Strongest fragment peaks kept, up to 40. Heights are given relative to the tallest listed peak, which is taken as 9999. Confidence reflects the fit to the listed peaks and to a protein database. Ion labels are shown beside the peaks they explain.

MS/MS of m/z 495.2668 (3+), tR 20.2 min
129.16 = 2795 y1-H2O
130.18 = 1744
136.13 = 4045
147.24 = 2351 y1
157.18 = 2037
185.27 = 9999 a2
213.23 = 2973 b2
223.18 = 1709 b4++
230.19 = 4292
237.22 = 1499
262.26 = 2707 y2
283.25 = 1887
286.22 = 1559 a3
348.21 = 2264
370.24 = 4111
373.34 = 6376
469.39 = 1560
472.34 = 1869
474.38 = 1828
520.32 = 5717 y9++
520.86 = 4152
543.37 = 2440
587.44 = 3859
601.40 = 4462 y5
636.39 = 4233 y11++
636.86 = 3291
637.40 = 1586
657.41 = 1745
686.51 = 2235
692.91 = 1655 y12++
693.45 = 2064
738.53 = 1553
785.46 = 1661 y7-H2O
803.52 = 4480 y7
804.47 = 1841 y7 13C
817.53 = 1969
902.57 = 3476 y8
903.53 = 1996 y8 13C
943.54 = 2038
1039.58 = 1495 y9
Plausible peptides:
#1 VITMHVTTPIEDK: 99%
Mods: none | Calculated mass: 1482.7752 Da | Explained intensity: 48% | Bonds covered: 8 of 12 | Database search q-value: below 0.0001 | Protein's organism: Nitrosopumilus maritimus | Precursor neutral mass: 1482.779 Da

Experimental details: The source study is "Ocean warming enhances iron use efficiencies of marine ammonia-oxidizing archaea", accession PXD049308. Origin (species): Nitrosopumilus maritimus SCM1. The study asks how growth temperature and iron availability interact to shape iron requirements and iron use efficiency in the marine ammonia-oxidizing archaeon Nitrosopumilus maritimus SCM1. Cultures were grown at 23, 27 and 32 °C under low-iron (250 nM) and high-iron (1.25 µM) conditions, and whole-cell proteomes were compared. Sample details: strain: SCM1; material: whole cells; medium: trace metal clean medium with 1 mM ammonia. The peptides result from digestion with trypsin. Analysis was carried out on Orbitrap Fusion. MS2 resolution: low (0.5 m/z tolerance).